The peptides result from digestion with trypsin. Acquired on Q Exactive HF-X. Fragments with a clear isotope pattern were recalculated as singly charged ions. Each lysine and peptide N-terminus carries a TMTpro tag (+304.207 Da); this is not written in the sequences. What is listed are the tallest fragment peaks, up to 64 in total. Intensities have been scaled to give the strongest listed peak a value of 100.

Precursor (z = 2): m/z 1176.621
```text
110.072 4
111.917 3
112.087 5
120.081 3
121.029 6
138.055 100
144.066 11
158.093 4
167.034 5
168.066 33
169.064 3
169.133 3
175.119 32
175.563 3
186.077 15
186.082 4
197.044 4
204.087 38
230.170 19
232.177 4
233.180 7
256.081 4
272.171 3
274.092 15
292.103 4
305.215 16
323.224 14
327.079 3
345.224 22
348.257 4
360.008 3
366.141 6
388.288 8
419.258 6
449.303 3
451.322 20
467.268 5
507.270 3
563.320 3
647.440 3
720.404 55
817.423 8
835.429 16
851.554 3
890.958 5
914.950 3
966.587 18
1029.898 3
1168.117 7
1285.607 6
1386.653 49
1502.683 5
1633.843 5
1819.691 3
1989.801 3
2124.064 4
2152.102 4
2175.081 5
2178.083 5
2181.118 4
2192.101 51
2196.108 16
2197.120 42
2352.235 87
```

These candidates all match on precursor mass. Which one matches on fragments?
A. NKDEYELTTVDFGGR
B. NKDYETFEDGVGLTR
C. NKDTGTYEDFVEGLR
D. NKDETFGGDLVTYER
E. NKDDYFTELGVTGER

The answer is C. Matched b and y ions stand at 6 for A, 6 for B, 9 for C, 6 for D and 6 for E.

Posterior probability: 0.99
What each peak is:
imm R-NH3: 112.087
imm F: 120.081
y1-NH3: 158.093
y1: 175.119
tag ion: 305.215
y3: 345.224
b1: 419.258
y6: 720.404
y7-H2O: 817.423
y7: 835.429
b2: 851.554
b3: 966.587
prec-NH3^2+: 1168.117
y11: 1285.607
y12: 1386.653
prec: 2352.235